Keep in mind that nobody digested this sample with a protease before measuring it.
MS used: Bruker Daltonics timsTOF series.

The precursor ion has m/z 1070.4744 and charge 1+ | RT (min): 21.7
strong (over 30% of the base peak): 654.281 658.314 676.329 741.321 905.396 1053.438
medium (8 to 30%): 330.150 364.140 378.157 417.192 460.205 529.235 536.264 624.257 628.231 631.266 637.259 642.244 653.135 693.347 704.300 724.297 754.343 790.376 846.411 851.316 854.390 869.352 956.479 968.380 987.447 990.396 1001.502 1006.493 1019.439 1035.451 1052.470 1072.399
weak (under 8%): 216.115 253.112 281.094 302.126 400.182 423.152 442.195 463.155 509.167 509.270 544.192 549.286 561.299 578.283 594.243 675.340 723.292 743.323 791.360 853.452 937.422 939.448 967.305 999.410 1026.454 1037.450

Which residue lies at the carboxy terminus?
Phenylalanine [F].

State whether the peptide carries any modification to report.
No, none to report.

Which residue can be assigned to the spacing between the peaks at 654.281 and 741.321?
It works out to 87.040, which fits serine (S) (residue mass 87.032).

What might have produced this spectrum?
- DTISKMNDF (confident, 99%)

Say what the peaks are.
417.192 b4, 509.167 y4-NH3, 637.259 y5-NH3, 654.281 y5, 658.314 b6-H2O, 676.329 b6, 723.292 y6-H2O, 724.297 y6-NH3, 741.321 y6, 790.376 b7, 854.390 y7, 905.396 b8, 937.422 y8-H2O, 1052.470 prec-H2O, 1053.438 prec-NH3

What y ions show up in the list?
y5, y6 and y7.

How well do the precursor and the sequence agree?
-7.4 ppm, based on a calculated m/z of 1070.4823.

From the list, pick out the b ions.
b4, b6, b7 and b8.

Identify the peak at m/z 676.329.
Peak m/z 676.329 -> b6: the first 6 residues (DTISKM), charge 1+.